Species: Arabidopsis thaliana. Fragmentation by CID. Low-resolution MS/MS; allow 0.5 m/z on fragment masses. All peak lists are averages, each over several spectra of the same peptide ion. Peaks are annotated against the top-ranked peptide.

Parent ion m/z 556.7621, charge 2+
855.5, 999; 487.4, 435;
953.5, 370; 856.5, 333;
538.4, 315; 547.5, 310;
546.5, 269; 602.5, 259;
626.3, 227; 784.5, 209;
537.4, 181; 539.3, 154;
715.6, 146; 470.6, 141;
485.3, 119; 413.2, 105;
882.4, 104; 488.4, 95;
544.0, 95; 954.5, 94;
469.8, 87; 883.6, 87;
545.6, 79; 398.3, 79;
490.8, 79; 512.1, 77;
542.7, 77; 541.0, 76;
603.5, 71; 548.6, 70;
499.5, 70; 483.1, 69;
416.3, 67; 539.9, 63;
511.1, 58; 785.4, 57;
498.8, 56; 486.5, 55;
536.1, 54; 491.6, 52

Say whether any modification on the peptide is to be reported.
Yes. Mods: dimethylation on the N-terminus and phosphorylation on S3.

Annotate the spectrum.
- 416.3: y3 +QLR
- 487.4: y4 +A
- 602.5: y5 +D
- 715.6: y6 +I
- 882.4: y7 +S(ph)
- 953.5: y8 +A
- 398.3: b3 +(me2)-MAS(ph)
- 626.3: b5 +ID
- 784.5: y7-H3PO4
- 855.5: y8-H3PO4
- 547.5: p-H2O^2
- 488.4: y4+i
- 603.5: y5+i
- 785.4: y7-H3PO4+i
- 856.5: y8-H3PO4+i
- 954.5: y8+i

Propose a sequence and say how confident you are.
(me2)-MAS(ph)IDAQLR, confident

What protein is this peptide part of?
Phosphoenolpyruvate carboxylase 2 (PPC2, Q5GM68), residues 9 to 17 (other genes whose proteins hold it: 1).

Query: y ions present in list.
y3, y4, y5, y6, y7 and y8.